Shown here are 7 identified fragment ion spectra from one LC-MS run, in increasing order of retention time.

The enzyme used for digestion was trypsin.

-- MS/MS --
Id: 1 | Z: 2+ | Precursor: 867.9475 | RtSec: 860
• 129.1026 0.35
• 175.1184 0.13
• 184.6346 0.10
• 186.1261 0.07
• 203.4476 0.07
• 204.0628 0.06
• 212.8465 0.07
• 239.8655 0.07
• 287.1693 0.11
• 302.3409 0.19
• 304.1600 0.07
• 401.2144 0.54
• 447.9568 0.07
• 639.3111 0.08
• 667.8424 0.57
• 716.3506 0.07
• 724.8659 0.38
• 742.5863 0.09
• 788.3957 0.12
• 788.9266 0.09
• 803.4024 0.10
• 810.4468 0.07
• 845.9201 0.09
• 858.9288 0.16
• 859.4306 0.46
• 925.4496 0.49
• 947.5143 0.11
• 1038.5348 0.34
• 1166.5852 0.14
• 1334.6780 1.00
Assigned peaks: y11 (1334.68); y11(2+) (667.84); b4 (401.21); y7 (925.45); precursor-17(2+) (859.43); y12(2+) (724.87); y8 (1038.53); precursor-18(2+) (858.93); y9 (1166.59); y1 (175.12); y6 (788.40); b3 (287.17); b9 (947.51); y13(2+) (788.93); y12-17(2+) (716.35); y2 (304.16); b8 (810.45)
Top candidate: TGKNPAQLHQEQVER
Probability: 0.99
Calculated monoisotopic mass: 1733.8809 Da; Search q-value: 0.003

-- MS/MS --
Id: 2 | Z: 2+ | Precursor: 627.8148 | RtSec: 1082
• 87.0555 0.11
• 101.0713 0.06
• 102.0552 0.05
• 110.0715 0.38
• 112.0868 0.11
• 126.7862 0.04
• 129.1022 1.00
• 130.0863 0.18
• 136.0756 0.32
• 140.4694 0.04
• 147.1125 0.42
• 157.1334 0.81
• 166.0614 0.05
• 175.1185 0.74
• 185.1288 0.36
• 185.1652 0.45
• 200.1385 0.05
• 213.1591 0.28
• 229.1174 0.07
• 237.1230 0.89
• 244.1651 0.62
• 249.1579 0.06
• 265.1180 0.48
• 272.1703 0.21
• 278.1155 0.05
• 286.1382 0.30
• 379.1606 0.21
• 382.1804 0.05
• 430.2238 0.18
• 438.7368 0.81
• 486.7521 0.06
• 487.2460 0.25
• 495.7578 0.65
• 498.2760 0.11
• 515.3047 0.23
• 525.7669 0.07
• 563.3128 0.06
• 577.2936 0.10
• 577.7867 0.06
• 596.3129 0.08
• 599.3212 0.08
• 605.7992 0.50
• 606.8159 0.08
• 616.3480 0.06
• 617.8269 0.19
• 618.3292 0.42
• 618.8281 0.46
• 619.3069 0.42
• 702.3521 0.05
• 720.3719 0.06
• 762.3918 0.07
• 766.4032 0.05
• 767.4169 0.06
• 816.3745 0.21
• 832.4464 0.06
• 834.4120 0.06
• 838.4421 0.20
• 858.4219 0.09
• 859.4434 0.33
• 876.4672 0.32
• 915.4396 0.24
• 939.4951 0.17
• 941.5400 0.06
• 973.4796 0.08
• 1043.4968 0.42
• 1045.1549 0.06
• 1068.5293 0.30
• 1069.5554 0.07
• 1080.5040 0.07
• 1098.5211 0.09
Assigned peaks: a2 (237.12); y7(2+) (438.74); y1 (175.12); y8(2+) (495.76); b2 (265.12); y7-17 (859.44); y7 (876.47); immonium Y (136.08); int TPS (286.14); y8-17(2+) (487.25); y4 (515.30); b3 (379.16); y7-17(2+) (430.22); y4-17 (498.28); immonium N (87.06); immonium R-17 (112.09); y9(2+) (577.29); y5-17 (599.32); y8-17 (973.48); b9 (1080.50); y6-17 (762.39); y5 (616.35); y8-18(2+) (486.75); int PYTPSR (702.35)
Top candidate: TYNPYTPSRR
Probability: 0.99
Calculated monoisotopic mass: 1253.6153 Da; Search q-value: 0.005

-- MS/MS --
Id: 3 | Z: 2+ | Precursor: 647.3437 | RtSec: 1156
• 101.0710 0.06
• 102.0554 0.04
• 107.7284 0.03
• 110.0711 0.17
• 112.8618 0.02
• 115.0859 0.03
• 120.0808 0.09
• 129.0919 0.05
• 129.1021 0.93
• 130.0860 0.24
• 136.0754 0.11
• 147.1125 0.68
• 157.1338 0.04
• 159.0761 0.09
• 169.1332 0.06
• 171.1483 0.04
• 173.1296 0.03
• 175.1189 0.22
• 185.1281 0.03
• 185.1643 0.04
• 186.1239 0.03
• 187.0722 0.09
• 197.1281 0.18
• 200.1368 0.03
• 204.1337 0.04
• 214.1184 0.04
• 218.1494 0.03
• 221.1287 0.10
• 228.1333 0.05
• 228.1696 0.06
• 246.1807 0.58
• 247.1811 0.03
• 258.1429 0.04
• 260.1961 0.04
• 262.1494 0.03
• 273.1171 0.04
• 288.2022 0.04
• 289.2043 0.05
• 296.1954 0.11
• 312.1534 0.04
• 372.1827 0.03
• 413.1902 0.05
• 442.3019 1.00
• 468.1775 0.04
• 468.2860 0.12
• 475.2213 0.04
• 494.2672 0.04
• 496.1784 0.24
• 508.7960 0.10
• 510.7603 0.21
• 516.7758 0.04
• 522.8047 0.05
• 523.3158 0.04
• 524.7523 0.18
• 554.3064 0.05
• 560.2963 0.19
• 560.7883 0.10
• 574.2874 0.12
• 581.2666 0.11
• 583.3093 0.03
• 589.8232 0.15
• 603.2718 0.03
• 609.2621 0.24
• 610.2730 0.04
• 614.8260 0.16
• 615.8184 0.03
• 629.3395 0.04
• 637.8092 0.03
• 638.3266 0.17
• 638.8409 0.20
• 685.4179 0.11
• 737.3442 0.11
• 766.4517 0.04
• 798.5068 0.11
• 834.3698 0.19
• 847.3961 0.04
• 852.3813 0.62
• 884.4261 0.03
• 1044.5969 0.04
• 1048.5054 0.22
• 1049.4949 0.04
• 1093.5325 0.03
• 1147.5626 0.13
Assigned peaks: y4 (442.30); y1-18 (129.10); y1 (147.11); b8 (852.38); y2 (246.18); b5 (496.18); y1-17 (130.09); b6 (609.26); b10 (1048.51); b8-18 (834.37); b10(2+) (524.75); int PV (197.13); immonium H (110.07); y11(2+) (589.82); b11 (1147.56); y8(2+) (468.29); b11(2+) (574.29); int PVV (296.20); a6 (581.27); y6 (685.42); y7 (798.51); a2 (159.08); b2 (187.07); int PV-28 (169.13); y2-18 (228.17); y10(2+) (554.31); int DHIK (494.27); b9(2+) (475.22); int DPV (312.15)
Top candidate: DAGDHIKDPVVK
Probability: 0.99
Calculated monoisotopic mass: 1292.6725 Da; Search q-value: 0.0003

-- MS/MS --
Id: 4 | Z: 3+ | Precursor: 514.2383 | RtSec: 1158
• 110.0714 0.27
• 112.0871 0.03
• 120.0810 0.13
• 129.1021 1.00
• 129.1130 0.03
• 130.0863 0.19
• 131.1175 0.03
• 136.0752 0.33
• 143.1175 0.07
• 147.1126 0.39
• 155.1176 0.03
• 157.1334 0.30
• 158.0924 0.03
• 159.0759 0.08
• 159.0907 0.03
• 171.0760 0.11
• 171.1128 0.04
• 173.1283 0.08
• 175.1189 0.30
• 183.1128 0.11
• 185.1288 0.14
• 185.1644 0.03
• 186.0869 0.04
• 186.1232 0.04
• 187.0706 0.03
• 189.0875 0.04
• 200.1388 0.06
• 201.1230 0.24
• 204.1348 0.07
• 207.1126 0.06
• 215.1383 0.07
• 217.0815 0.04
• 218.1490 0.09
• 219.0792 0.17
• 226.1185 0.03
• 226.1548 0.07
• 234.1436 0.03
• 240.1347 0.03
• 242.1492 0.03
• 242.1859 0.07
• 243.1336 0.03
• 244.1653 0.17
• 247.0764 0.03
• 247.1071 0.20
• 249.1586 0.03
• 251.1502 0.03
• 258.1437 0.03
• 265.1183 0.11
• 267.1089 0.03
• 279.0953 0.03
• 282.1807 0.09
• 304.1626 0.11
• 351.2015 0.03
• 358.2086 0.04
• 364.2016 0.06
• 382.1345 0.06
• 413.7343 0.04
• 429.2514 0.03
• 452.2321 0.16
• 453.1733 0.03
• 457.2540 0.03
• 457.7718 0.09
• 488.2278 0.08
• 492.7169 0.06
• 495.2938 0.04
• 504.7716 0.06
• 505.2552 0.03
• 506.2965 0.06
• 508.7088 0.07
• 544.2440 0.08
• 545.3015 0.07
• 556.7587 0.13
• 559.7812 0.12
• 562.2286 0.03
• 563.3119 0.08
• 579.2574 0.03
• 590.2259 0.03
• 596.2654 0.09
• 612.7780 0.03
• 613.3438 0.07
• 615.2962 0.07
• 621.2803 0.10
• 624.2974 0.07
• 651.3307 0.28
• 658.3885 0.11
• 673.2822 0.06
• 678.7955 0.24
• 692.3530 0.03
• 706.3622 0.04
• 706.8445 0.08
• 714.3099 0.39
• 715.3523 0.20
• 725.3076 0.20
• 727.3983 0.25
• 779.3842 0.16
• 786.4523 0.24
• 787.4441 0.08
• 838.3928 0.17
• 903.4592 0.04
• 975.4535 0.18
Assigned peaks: y11(2+) (714.31); immonium Y (136.08); a2 (157.13); y1 (175.12); immonium H (110.07); y10(2+) (678.80); y5 (725.31); y7 (975.45); y6 (838.39); b2 (185.13); y8(2+) (556.76); y2 (304.16); y9(2+) (621.28); y4 (596.27); y7(2+) (488.23); int DEH (382.13); y1-17 (158.09); int ADEH (453.17); immonium R (129.11); immonium R-17 (112.09)
Top candidate: LADEHHIEYEER
Probability: 0.99
Calculated monoisotopic mass: 1539.6954 Da; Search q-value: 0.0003

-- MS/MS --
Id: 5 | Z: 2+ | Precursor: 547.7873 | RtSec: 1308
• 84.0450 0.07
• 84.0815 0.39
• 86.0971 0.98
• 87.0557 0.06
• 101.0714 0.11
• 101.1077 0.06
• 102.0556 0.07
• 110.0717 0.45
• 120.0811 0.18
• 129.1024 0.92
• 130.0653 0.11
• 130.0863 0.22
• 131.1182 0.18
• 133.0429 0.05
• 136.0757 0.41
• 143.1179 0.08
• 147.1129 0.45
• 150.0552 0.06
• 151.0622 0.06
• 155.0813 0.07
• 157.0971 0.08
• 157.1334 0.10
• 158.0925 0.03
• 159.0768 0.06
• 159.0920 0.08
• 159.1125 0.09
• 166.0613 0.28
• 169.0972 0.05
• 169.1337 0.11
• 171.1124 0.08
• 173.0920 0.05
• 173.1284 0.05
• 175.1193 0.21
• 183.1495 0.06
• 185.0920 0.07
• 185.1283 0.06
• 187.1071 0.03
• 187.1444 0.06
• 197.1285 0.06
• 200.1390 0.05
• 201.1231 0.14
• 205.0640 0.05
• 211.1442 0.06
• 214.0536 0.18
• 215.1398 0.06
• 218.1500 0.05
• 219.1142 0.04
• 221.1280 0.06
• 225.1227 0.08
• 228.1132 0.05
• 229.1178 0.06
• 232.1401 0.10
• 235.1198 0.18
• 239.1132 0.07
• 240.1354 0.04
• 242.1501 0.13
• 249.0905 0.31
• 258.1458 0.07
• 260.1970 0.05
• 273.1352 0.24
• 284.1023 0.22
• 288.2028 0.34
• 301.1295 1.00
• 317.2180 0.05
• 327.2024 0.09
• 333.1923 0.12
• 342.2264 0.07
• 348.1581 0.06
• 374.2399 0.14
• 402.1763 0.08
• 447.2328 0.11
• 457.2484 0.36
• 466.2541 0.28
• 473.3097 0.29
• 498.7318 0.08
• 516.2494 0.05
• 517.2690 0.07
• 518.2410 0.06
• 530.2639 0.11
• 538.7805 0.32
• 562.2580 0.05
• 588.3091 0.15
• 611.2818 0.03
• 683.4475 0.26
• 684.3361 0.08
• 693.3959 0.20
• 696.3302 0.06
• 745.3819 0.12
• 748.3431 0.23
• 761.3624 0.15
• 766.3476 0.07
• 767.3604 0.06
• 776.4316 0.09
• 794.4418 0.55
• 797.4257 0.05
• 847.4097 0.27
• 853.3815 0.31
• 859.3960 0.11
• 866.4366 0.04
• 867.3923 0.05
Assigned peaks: b2 (301.13); immonium L/I (86.10); y1-18 (129.10); y8 (794.44); y1 (147.11); immonium H (110.07); immonium Y (136.08); immonium K-17 (84.08); y9-18(2+) (457.25); precursor-18(2+) (538.78); y5 (473.31); y9(2+) (466.25); a2 (273.14); y1-17 (130.09); y7 (693.40); y4 (374.24); y8-18 (776.43); int VGGL (327.20); b3 (402.18); immonium K (101.11); y3 (317.22); y2 (260.20)
Top candidate: YHTGYVGGLK
Probability: 0.99
Calculated monoisotopic mass: 1093.5556 Da; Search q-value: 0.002

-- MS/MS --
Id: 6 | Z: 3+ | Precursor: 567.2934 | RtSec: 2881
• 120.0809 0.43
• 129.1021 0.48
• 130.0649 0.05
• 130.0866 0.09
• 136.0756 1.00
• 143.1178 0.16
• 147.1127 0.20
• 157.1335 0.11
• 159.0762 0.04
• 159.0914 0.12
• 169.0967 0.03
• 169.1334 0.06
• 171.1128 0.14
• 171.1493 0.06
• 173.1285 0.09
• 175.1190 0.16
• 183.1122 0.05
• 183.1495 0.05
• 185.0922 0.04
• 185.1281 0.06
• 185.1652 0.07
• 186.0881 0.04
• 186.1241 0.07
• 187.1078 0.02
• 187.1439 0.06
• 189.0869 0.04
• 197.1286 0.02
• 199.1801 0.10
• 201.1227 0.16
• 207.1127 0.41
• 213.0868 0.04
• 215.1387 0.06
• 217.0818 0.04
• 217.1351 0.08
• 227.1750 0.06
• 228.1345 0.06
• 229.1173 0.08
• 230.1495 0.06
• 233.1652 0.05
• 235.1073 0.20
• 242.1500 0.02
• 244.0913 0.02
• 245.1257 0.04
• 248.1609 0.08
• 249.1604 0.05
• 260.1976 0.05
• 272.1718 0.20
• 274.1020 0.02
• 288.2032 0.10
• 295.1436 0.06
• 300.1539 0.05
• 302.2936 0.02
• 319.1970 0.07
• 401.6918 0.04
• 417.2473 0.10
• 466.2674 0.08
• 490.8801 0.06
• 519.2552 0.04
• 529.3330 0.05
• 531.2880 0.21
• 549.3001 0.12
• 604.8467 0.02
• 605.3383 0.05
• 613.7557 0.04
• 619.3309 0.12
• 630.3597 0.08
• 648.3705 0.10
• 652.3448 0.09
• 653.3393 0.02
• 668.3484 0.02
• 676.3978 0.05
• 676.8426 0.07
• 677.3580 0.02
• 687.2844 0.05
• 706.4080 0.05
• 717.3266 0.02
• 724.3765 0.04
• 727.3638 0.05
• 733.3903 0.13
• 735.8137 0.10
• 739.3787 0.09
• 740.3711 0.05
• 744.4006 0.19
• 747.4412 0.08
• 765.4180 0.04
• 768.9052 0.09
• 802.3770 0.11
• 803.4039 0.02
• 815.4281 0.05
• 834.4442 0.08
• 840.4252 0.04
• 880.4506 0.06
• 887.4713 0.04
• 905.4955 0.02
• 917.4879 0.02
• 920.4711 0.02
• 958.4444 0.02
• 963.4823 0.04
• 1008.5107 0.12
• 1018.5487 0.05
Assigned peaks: immonium Y (136.08); y1-18 (129.10); immonium F (120.08); a2 (207.11); y1 (147.11); b2 (235.11); y12(2+) (733.39); immonium W (159.09); y10(2+) (619.33); y8 (1008.51); y13(2+) (768.91); y1-17 (130.09); y5 (652.34); y2 (248.16); y4 (466.27); y3 (319.20); y11(2+) (676.84); y2-18 (230.15); y7 (880.45); int ALD (300.15); y12-18(2+) (724.38); y6 (765.42); b7-17 (803.40)
Top candidate: YALDTKQDLWFATK
Probability: 0.99
Calculated monoisotopic mass: 1698.8617 Da; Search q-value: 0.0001

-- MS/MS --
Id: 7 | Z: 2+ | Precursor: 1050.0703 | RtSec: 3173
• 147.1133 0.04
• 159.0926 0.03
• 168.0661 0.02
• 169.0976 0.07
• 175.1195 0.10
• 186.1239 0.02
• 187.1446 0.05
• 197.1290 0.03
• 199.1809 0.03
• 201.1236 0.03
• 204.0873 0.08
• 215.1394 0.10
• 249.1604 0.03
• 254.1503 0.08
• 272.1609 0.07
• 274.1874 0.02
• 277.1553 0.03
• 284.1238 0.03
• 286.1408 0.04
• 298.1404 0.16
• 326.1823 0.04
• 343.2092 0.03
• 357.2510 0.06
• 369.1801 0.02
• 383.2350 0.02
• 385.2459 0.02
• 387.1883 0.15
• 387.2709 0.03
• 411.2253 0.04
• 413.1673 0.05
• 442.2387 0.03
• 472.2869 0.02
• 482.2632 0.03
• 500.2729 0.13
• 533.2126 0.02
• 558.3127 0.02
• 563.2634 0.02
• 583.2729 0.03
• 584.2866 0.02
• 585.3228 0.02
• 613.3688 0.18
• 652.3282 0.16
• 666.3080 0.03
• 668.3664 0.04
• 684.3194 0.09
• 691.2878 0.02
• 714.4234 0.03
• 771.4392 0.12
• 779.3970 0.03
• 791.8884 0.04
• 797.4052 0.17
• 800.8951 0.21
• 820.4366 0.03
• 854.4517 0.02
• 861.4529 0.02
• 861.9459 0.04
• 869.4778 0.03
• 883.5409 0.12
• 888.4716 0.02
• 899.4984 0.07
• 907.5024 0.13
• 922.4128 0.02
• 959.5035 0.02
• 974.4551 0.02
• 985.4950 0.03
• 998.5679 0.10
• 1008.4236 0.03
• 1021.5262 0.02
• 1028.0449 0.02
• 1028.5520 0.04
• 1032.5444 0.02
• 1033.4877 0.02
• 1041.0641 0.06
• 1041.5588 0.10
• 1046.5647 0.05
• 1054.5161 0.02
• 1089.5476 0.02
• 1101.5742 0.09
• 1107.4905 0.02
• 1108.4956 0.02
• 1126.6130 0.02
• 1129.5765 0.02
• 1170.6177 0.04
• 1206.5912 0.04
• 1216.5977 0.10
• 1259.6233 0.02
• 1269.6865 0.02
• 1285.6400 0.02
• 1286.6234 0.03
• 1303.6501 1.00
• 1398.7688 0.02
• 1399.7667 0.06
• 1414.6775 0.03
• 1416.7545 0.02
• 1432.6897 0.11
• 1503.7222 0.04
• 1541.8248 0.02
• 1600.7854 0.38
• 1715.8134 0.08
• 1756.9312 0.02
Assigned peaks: y16(2+) (907.50); y8 (883.54); y1 (175.12); precursor-17(2+) (1041.56); y9 (998.57); b11 (1216.60); b10 (1101.57); precursor-18(2+) (1041.06); b3 (286.14); y3-17 (326.18); y11 (1170.62); b4 (442.24); y3 (343.21); y13 (1416.75); y12 (1269.69); b14 (1541.82); b16 (1756.93)
Top candidate: LGDRLQFVGDDLLVTNPAR
Probability: 0.99
Calculated monoisotopic mass: 2098.1171 Da; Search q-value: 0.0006